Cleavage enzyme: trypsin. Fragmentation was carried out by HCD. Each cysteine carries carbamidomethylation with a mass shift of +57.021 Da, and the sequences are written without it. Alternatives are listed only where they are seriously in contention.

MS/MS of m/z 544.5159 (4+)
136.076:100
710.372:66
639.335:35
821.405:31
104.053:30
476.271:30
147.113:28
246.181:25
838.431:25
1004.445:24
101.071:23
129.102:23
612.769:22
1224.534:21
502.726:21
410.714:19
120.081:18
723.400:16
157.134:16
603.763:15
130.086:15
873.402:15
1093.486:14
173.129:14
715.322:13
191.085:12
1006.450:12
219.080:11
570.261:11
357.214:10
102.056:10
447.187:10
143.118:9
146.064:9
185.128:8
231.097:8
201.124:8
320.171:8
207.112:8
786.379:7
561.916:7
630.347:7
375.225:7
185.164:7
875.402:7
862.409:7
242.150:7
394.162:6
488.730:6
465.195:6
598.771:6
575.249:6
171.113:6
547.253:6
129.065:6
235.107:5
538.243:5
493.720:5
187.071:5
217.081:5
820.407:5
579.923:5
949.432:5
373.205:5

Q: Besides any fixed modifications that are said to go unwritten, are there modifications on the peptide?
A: No modifications to list.

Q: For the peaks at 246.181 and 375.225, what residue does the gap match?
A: That is a gap of 129.044, so it matches glutamate (E) (residue mass 129.043).

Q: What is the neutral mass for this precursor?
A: First m/z − 1.00728, then × 4: 2174.034 Da.

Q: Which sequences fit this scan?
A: MSGSGRELGEYGLQAYTEVK (confident)

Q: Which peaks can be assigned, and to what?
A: 147.113: y1+, 246.181: y2+, 375.225: y3+, 476.271: y4+, 639.335: y5+, 320.171: y5++, 710.372: y6+, 838.431: y7+, 219.080: b2+, 875.402: b9+, 1004.445: b10+, 502.726: b10++, 1224.534: b12+, 612.769: b12++, 129.102: y1-H2O+, 130.086: y1-NH3+, 357.214: y3-H2O+, 821.405: y7-NH3+, 410.714: y7-H2O++, 493.720: b10-H2O++, 575.249: b11-H2O++, 603.763: b12-H2O++, 1006.450: b19-NH3++, 191.085: a2+, 143.118: internal LG-CO, 171.113: internal LG, 187.071: internal GE, 207.112: internal AY-CO, 231.097: internal TE, 235.107: internal AY, 242.150: internal LQ, 394.162: internal YTE, 465.195: internal AYTE, 101.071: imm Q, 102.056: imm E, 104.053: imm M, 136.076: imm Y

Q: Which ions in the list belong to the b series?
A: b2, b9, b10 and b12.